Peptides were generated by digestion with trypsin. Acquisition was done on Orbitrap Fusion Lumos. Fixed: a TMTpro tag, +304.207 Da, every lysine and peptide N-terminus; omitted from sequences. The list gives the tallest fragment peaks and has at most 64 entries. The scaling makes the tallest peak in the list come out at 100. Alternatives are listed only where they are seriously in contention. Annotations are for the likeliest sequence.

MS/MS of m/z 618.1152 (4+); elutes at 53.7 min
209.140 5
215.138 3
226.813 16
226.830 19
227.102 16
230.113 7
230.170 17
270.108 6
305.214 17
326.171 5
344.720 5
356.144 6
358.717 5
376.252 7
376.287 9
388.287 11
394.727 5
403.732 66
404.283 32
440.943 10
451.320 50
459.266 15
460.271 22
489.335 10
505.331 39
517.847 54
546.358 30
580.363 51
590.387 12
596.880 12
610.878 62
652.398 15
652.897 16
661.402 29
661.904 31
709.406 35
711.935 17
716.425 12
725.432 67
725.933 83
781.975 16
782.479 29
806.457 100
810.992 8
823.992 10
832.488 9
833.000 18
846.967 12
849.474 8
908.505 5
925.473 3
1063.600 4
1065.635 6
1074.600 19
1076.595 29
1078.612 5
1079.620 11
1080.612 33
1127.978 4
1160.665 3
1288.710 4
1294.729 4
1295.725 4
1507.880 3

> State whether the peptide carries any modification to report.
No reportable modification.

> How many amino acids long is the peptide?
Peptide length = 14 residues.

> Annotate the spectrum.
| m/z | ion |
|---|---|
| 451.320 | y1 |
| 580.363 | y2 |
| 709.406 | y3 |
| 806.457 | y4 |
| 403.732 | y4++ |
| 404.283 | b1 |
| 505.331 | b2 |
| 517.847 | b4++ |
| 546.358 | b5++ |
| 610.878 | b6++ |
| 661.402 | b7++ |
| 725.432 | b8++ |
| 781.975 | b9++ |
| 394.727 | y4-H2O++ |
| 652.398 | b7-H2O++ |
| 716.425 | b8-H2O++ |
| 376.287 | a1 |
| 215.138 | LT internal |
| 227.102 | PE internal |
| 230.113 | TQ internal |
| 356.144 | PEE internal |
| 305.214 | tag ion |
| 652.897 | b7-H2O++ 13C |
| 661.904 | b7++ 13C |
| 725.933 | b8++ 13C |
| 782.479 | b9++ 13C |

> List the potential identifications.
VTPKGETQLTPEEK
Estimated probability: 99%

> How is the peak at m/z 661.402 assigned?
For m/z 661.402, the assignment is b7++: the first 7 residues (VTPKGET), charge 2+.